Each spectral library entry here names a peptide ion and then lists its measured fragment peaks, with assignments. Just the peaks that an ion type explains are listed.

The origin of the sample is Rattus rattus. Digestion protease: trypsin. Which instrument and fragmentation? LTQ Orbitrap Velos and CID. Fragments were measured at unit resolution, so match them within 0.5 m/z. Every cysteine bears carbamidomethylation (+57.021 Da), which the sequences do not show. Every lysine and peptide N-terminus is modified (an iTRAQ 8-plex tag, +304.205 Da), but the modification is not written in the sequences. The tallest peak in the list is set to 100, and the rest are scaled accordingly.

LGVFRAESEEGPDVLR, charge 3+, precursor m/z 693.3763
387.37 60 y3
388.41 13 y3 isotope
418.40 26 b1
439.46 9 b5++
475.38 15 b2
539.51 17 b7++
574.41 16 b3
599.38 8 y5
647.61 14 b9++
656.45 61 y6
657.42 23 y6 isotope
712.17 22 b10++
740.62 9 b11++
767.51 10 y7-H2O
785.48 21 y7
786.52 11 y7 isotope
802.69 9 y14++
831.28 90 y15++
846.70 100 b13++
860.59 6 b5-NH3
896.20 21 b14++
914.40 9 y8
1001.51 28 y9
1002.67 11 y9 isotope
1201.60 8 y11
1202.64 7 y11 isotope
Confidence: very strong

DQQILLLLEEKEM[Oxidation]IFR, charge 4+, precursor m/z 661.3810
322.28 22 y2
420.31 10 b1
435.43 12 y3
508.42 51 b6++
548.36 11 b2
572.55 29 y6++
582.43 12 y4
621.63 19 b8++
636.99 20 y7++
676.45 36 b3
677.42 10 b3 isotope
692.60 27 y8-H2O++
701.58 94 y8++
711.45 26 y5
712.47 10 y5 isotope
758.15 100 y9++
789.56 39 b4
790.56 12 b4 isotope
814.70 65 y10++
871.32 55 y11++
902.61 34 b5
903.57 12 b5 isotope
927.83 49 y12++
984.40 10 y13++
1015.68 28 b6
1016.65 11 b6 isotope
1126.67 12 y6-NH3
1128.82 11 b7
Confidence: very strong

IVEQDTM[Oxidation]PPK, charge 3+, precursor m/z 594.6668
274.91 7 y2++
323.44 70 y3++
396.96 13 y4++
418.45 13 b1
419.52 2 b1 isotope
447.54 5 y5++
451.45 12 y1
452.41 2 y1 isotope
486.97 16 b6-H2O++
495.96 12 b6++ or y6-H2O++
517.43 12 b2
518.41 2 b2 isotope
548.44 23 y2
549.45 4 y2 isotope
560.46 73 b7-H2O++
633.57 2 y8++
645.53 100 y3
792.59 5 y4
793.57 2 y4 isotope
889.62 8 b5
890.56 2 b5 isotope
972.65 7 b6-H2O
990.64 9 b6
1137.66 25 b7
1138.64 13 b7 isotope
Confidence: very strong